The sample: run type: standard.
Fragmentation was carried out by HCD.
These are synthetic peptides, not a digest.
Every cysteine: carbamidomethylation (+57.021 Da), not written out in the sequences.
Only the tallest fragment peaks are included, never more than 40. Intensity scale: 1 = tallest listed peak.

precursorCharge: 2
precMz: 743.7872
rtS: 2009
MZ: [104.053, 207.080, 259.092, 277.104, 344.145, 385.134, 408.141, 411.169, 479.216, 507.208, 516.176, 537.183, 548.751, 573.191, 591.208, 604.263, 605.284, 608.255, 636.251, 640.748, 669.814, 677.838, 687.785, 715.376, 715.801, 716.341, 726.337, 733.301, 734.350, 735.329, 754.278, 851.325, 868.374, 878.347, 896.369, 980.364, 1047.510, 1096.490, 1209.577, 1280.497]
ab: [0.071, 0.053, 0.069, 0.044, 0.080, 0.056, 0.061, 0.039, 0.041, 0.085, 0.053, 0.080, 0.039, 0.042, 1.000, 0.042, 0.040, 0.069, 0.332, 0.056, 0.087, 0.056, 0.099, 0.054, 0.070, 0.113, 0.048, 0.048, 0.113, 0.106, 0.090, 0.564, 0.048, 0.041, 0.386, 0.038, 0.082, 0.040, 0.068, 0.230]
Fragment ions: 104.05: imm(M); 207.08: y2; 344.15: b3; 385.13: int. PDDG; 408.14: int. EDY; 479.22: a4; 507.21: b4; 516.18: int. PDDGM; 537.18: int. EDYE; 591.21: y6; 608.26: a5; 636.25: b5; 733.30: b6; 754.28: y7; 851.33: y8; 868.37: a7; 896.37: b7; 980.36: y9; 1280.50: b11
Proposed sequence: VEDYEPYPDDGMG
Certainty: 99%
Mods: none
Theoretical neutral mass: 1485.5606 Da
Precursor error: -0.5 ppm
Intensity explained: 72%
Bonds covered: 6 of 12
Precursor neutral mass: 1485.560 Da
Order taken from the database: V1-D3, P8-G11, M12-G13